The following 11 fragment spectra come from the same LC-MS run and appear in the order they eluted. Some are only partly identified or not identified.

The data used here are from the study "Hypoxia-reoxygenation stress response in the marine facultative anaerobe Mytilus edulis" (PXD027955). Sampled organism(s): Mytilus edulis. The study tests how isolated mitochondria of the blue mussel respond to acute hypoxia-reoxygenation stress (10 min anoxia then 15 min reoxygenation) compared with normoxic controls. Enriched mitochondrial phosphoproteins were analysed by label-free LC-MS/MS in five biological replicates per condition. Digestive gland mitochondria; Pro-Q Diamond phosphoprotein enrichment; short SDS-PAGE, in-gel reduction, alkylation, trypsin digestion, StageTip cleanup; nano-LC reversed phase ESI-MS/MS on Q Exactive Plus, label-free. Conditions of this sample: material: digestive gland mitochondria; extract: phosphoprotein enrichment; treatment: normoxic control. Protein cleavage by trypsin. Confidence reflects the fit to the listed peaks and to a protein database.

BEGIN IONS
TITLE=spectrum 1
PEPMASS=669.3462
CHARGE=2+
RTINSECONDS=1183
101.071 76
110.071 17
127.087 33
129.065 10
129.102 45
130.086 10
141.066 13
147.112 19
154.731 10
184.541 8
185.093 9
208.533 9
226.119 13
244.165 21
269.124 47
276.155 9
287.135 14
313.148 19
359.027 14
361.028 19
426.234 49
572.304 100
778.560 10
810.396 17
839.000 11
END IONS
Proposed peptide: unidentified

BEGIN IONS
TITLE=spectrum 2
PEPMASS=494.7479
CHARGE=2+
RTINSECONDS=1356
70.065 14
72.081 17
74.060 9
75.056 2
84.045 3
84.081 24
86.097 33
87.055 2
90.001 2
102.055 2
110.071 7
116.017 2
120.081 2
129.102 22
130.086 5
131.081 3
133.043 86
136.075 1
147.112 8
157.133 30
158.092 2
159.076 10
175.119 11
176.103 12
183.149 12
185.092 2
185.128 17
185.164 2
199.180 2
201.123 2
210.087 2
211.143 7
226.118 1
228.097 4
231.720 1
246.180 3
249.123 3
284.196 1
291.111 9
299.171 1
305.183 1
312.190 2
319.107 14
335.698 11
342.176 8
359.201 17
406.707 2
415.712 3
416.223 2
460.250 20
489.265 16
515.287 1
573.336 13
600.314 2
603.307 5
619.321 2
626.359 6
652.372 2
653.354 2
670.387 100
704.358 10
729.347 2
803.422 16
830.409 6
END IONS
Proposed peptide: unidentified

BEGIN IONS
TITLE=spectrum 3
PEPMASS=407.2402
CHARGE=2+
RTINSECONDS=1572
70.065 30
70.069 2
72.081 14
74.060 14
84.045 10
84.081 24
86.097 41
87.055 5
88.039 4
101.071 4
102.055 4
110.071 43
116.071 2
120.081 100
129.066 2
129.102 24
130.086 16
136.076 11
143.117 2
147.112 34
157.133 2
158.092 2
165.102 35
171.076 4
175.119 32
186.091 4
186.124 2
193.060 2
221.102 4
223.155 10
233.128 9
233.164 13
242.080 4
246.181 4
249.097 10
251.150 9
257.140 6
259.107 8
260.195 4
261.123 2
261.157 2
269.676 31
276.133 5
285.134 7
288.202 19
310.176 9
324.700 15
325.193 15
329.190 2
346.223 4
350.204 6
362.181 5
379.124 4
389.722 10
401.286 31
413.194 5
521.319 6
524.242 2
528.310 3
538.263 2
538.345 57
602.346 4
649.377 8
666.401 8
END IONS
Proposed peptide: unassigned

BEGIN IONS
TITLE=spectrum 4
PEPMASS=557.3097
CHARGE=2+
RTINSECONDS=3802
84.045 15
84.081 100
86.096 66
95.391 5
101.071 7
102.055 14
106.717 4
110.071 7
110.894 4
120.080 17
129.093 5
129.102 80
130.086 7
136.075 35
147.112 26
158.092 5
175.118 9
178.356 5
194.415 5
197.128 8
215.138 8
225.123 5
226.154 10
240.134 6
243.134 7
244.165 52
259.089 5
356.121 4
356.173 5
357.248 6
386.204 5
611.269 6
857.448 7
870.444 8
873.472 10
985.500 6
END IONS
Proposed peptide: KESKWNPPK (low)
Assignments: y1 = 147.11, y2 = 244.17, y8 = 985.50, b7 = 870.44, y1-H2O = 129.10, y1-NH3 = 130.09, y2-H2O = 226.15, b2-H2O = 240.13, imm E-H2O = 84.05, imm K-NH3 = 84.08, imm E = 102.06

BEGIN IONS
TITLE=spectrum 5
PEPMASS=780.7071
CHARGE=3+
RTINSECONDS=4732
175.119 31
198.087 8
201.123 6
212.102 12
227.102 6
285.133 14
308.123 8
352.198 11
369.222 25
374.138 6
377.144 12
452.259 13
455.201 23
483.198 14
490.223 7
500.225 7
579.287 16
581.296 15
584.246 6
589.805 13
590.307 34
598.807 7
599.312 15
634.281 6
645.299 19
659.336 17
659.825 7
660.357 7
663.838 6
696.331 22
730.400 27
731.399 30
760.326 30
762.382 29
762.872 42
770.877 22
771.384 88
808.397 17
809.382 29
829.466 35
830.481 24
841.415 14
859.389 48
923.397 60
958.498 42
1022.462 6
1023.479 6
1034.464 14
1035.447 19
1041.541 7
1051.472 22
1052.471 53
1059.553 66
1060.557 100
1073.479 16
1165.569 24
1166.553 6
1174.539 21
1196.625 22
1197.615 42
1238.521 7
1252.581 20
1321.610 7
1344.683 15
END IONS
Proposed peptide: no reliable match
Several fragments fit a peptide of similar m/z: QSFHTEVANWIAR, 2+, precursor 779.89. Ions: y1 = 175.12, b4 = 500.23, y6 = 730.40, y7 = 829.47, y9 = 1059.55, y10 = 1196.63

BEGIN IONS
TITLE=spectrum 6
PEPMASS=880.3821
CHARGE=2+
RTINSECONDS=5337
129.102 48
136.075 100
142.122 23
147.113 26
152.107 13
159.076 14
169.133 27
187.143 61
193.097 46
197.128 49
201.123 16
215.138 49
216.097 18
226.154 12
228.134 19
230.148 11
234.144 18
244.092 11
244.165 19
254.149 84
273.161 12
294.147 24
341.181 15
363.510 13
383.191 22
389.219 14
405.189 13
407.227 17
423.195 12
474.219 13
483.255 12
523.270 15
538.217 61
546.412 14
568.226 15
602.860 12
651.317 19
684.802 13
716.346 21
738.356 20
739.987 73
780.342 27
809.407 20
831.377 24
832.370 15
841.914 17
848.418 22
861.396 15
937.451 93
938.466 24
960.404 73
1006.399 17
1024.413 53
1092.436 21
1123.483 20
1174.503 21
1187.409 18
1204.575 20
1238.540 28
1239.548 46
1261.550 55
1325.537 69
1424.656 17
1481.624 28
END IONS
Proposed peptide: LTGYSDVEDELDEM[Oxidation]K (very high)
Assignments: y1 = 147.11, y2 = 294.15, y4 = 538.22, y6 = 780.34, y8 = 1024.41, y9 = 1123.48, y11 = 1325.54, b2 = 215.14, y1-H2O = 129.10, y2-CH4SO = 230.15, y4-CH4SO = 474.22, y6-CH4SO = 716.35, y8-H2O = 1006.40, y10-CH4SO = 1174.50, y13-CH4SO = 1481.62, b2-H2O = 197.13, b3-H2O = 254.15, a2 = 187.14, a3 = 244.17, imm Y = 136.08

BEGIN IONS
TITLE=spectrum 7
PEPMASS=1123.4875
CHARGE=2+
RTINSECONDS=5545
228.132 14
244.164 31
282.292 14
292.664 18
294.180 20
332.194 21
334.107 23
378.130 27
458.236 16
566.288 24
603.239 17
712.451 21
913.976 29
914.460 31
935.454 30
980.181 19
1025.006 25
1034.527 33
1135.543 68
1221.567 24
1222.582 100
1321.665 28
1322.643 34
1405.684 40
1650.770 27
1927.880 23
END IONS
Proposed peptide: none found

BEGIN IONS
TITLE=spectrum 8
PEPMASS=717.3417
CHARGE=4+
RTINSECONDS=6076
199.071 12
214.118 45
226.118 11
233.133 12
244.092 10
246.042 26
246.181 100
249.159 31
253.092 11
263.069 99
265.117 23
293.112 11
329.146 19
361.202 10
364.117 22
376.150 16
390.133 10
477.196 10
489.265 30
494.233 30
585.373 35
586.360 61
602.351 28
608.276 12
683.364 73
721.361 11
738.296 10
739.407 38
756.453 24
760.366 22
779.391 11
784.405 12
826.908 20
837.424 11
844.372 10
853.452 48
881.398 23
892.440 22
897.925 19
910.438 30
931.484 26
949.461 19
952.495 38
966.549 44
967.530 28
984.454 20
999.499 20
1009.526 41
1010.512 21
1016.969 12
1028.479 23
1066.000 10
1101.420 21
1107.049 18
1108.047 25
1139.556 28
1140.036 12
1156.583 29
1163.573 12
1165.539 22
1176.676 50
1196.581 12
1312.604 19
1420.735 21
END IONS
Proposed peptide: not identified

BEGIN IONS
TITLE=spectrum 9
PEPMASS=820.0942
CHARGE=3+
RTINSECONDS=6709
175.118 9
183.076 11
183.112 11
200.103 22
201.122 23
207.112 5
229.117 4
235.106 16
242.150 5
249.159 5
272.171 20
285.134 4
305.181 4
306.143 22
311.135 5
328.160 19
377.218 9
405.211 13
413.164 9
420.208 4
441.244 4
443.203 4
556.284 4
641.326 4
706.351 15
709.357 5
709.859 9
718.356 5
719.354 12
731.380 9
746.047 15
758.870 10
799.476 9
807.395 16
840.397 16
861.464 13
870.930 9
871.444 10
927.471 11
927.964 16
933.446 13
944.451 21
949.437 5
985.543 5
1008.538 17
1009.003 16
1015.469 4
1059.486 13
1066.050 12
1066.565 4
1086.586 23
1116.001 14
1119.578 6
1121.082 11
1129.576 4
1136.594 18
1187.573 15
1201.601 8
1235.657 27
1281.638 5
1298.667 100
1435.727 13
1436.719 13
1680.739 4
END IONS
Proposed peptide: no confident match

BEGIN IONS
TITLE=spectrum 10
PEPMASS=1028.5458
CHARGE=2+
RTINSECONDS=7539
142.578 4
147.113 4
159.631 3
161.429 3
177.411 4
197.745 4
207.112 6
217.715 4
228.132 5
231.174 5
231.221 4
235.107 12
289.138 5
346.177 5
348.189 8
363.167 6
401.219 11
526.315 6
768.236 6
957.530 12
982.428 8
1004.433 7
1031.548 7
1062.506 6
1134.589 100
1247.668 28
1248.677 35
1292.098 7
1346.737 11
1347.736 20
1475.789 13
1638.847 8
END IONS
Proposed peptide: SFIAYQVIPSFSNIQVSR (high)
Assignments: y10 = 1134.59, y11 = 1247.67, y12 = 1346.74, b2 = 235.11, b3 = 348.19, b4-H2O = 401.22, a2 = 207.11, internal-QV = 228.13, internal-AYQ = 363.17, y11 iso1 = 1248.68

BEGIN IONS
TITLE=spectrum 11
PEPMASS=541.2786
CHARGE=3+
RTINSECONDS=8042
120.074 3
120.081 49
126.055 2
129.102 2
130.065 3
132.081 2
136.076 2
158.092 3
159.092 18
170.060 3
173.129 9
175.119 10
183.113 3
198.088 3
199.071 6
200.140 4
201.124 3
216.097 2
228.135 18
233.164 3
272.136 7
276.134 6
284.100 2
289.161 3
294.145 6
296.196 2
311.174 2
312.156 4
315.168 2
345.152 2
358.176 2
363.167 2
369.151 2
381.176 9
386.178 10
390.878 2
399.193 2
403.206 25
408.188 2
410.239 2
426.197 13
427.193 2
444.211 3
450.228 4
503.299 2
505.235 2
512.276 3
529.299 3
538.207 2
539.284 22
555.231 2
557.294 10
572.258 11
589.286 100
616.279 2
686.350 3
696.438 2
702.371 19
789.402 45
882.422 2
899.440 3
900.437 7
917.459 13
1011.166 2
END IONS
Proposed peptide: no peptide assigned